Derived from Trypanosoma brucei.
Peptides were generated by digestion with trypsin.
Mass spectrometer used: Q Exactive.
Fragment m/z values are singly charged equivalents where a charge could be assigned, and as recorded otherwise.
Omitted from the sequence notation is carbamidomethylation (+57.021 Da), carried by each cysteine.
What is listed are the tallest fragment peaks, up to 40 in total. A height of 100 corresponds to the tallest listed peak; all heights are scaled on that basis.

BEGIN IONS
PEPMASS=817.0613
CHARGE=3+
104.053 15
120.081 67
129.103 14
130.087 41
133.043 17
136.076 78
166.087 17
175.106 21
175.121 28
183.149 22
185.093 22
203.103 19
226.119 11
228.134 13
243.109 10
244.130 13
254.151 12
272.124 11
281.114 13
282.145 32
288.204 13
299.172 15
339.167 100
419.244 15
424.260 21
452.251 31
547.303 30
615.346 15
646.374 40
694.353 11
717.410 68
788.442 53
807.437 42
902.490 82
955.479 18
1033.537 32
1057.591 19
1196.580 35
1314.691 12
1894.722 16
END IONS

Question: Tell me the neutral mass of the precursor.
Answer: The value is 2448.162 Da, the product of (m/z − 1.00728) and 3.

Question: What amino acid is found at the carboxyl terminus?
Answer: Arginine (R)

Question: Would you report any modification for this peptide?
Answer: Yes, the peptide carries cyclisation to pyroglutamate on the N-terminus.

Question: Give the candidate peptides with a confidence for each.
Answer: (pyro)-QAVGLQNIANTCYMNAAVQMLR (very strong, 99%)

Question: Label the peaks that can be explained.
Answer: 175.12 -> y1 +R, 288.20 -> y2 +L, 419.24 -> y3 +M, 547.30 -> y4 +Q, 646.37 -> y5 +V, 717.41 -> y6 +A, 788.44 -> y7 +A, 902.49 -> y8 +N, 1033.54 -> y9 +M, 282.15 -> b3 +(pyro)-QAV, 339.17 -> b4 +G, 452.25 -> b5 +L, 694.35 -> b7 +QN, 807.44 -> b8 +I, 254.15 -> a3, 424.26 -> a5, 228.13 -> internal-NI, 243.11 -> internal-QN, 299.17 -> internal-GLQ, 104.05 -> immonium M, 133.04 -> immonium C(cam), 136.08 -> immonium Y

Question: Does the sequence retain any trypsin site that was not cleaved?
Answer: No missed cleavages.

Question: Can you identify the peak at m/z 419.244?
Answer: mz=419.244; ion=y3; description=the last 3 residues (MLR), charge 1+